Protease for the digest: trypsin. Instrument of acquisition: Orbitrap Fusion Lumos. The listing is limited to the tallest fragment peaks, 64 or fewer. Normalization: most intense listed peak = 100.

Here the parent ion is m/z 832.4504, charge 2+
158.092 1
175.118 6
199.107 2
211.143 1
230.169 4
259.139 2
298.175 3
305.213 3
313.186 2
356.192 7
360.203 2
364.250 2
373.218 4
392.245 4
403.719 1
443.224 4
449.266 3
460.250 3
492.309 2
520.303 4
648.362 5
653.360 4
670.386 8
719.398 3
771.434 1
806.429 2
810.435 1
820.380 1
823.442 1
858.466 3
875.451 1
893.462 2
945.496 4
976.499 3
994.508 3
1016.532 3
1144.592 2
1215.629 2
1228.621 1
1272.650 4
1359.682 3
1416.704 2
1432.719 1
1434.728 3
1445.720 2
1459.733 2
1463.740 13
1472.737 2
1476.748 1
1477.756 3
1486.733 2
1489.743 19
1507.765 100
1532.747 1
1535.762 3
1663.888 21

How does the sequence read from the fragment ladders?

A precursor at m/z 832.4504 with charge 2+ means a neutral mass of 1662.886 Da.

y series, read from the C-terminus, beginning at water plus a proton (19.018):
y1 175.118: +156.100 = R
y3 373.218: +198.100 = tentatively P + T, order unknown
y4 460.250: +87.032 = S
y6 670.386: +210.136 = tentatively L/I + P, order unknown
y7 771.434: +101.048 = T
y8 858.466: +87.032 = S
y9 945.496: +87.030 = S
y10 1016.532: +71.036 = A
y11 1144.592: +128.060 = Q
y12 1215.629: +71.037 = A
y13 1272.650: +57.021 = G
Last y ion to MH+: 391.24 = S with the terminal +304.21

We read the b series from the N-terminus, starting from a proton (1.007):
b1 392.245: +391.238 = S with the terminal +304.21
b2 449.266: +57.021 = G
b3 520.303: +71.037 = A
b4 648.362: +128.059 = Q
b5 719.398: +71.036 = A
b6 806.429: +87.031 = S
b7 893.462: +87.033 = S
b8 994.508: +101.046 = T

So far the sequence reads [TMTpro]-SGAQASST<gap 210.136>S<gap 198.100>R, with masses in place of the unread parts.

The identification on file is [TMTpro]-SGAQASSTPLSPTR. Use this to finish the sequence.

210.136 = PL (calculated 210.137)
198.100 = PT (calculated 198.100)
Peptide mass: 1662.886 Da (calculated).

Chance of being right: 99%
Marked peaks:
mz,ion
175.118,y1
373.218,y3
460.250,y4
670.386,y6
771.434,y7
858.466,y8
945.496,y9
1016.532,y10
1144.592,y11
1215.629,y12
1272.650,y13
392.245,b1
449.266,b2
520.303,b3
648.362,b4
719.398,b5
806.429,b6
893.462,b7
994.508,b8
158.092,y1-NH3
259.139,y2-NH3
356.192,y3-NH3
443.224,y4-NH3
653.360,y6-NH3
875.451,b7-H2O
976.499,b8-H2O
364.250,a1
492.309,a3
823.442,prec-H2O 2+
1663.888,prec
298.175,int(PLS)
305.213,intact tag